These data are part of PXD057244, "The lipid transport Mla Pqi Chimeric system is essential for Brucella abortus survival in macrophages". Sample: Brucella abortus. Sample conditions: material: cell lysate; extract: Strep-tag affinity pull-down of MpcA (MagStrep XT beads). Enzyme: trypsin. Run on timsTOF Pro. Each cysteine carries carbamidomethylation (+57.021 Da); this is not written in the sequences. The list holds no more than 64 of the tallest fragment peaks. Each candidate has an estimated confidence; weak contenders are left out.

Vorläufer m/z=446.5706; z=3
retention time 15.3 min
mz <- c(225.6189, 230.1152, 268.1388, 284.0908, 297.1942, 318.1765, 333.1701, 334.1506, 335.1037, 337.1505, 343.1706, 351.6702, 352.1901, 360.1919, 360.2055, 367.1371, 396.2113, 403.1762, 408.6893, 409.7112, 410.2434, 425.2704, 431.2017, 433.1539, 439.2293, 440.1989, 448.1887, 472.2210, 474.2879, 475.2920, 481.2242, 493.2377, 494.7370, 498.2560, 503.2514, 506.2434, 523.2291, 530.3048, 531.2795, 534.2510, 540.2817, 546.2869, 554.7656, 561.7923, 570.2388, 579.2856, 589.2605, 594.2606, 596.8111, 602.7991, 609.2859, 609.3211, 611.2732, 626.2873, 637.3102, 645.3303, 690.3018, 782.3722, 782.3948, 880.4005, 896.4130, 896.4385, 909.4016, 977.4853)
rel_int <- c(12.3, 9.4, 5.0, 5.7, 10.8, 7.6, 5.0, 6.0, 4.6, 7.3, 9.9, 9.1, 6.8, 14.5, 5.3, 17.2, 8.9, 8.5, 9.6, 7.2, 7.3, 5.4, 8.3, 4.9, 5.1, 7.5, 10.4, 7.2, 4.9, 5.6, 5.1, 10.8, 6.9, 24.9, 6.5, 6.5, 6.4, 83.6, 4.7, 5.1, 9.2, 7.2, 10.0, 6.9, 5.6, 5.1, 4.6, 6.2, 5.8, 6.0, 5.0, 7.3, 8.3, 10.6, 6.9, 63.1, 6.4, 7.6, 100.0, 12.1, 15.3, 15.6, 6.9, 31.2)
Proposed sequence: GATIVNHDGIGQR
Estimated probability: 99%
Monoisotopic mass: 1336.6848 Da
Bond coverage: 7 of 12
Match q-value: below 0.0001
Order not shown by the fragments: G1-T3, G9-I10, G11-R13
Interpreted peaks: [(782.3948, "y7"), (530.3048, "y5"), (645.3303, "y6"), (977.4853, "y9-H2O"), (498.2560, "y9++"), (367.1371, "internal-NHD"), (896.4385, "y8"), (343.1706, "y3-NH3"), (230.1152, "b3"), (546.2869, "y10-NH3++"), (596.8111, "y11-NH3++"), (360.2055, "y3")]